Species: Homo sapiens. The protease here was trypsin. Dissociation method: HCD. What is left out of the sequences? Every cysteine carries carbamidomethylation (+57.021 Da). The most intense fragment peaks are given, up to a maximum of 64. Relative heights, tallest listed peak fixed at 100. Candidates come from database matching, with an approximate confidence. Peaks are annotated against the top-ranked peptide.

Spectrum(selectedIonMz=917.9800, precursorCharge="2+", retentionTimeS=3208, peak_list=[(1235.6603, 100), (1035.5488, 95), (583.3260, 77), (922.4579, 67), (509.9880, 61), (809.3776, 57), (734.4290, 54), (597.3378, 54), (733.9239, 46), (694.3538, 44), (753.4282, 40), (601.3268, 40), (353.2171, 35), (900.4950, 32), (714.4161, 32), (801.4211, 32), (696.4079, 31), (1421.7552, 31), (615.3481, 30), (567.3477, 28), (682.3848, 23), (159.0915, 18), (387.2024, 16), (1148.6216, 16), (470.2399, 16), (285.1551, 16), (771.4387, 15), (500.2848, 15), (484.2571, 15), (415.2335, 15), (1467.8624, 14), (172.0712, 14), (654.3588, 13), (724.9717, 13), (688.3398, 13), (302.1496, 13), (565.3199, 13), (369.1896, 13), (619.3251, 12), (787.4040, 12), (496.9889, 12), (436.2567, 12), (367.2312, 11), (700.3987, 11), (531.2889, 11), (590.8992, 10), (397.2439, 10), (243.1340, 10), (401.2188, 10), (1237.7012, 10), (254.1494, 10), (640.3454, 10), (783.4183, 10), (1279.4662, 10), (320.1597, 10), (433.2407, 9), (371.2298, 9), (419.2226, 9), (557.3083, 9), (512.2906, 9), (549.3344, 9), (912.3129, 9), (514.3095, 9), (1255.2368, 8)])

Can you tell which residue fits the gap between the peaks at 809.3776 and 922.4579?
gap=113.0803; residue=leucine or isoleucine (L/I); residue mass=113.0841

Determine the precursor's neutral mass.
A neutral mass of 1833.945 Da follows from (m/z − 1.00728) × 2.

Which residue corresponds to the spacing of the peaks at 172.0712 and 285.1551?
The two peaks differ by 113.0839; this matches leucine or isoleucine (L/I), residue mass 113.0841.

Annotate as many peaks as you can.
531.29 (y_5), 694.35 (y_6), 809.38 (y_7), 922.46 (y_8), 1035.55 (y_9), 1148.62 (y_10), 1235.66 (y_11), 1421.76 (y_13), 172.07 (b_2), 285.16 (b_3)

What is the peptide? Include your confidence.
1. GNLESVSILLDYGAEVR (very high, 99%)

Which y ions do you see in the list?
y5, y6, y7, y8, y9, y10, y11 and y13.

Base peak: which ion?
m/z 1235.6603 = y_11; the last 11 residues (SILLDYGAEVR), charge 1+.

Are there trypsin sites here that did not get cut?
The peptide contains none.